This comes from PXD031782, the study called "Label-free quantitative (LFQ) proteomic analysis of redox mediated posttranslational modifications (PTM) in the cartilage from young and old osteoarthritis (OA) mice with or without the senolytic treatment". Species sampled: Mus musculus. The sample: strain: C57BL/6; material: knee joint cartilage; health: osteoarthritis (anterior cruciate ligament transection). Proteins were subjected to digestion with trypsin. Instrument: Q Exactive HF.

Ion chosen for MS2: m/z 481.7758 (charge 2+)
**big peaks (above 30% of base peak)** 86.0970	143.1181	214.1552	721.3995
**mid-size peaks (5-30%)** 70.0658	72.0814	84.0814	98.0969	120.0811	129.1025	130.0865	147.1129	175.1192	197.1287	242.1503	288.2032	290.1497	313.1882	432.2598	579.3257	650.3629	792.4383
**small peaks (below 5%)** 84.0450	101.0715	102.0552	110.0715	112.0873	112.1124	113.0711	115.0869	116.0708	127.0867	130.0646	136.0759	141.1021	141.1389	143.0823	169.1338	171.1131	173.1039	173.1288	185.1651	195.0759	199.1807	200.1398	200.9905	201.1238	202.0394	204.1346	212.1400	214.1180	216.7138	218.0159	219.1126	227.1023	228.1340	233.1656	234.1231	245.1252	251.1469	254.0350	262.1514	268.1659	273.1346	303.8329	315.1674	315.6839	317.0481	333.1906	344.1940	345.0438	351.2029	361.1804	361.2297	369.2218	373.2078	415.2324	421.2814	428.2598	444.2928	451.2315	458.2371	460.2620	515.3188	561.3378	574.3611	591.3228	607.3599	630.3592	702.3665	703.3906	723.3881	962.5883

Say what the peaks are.
175.12 (y1) | 262.15 (y2) | 432.26 (y4) | 579.33 (y5) | 650.36 (y6) | 721.40 (y7) | 792.44 (y8) | 171.11 (b1) | 242.15 (b2) | 313.19 (b3) | 245.13 (y2-17) | 344.19 (y3-17) | 415.23 (y4-17) | 703.39 (y7-18) | 143.12 (a1) | 214.16 (a2) | 115.09 (int AA-28) | 143.08 (int AA) | 214.12 (int AAA) | 219.11 (int AF) | 290.15 (int AAF) | 72.08 (immonium V) | 86.10 (immonium L/I) | 112.09 (immonium R-17) | 120.08 (immonium F)

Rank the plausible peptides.
(+57.02)-LAAAFAVSR
Match confidence: very likely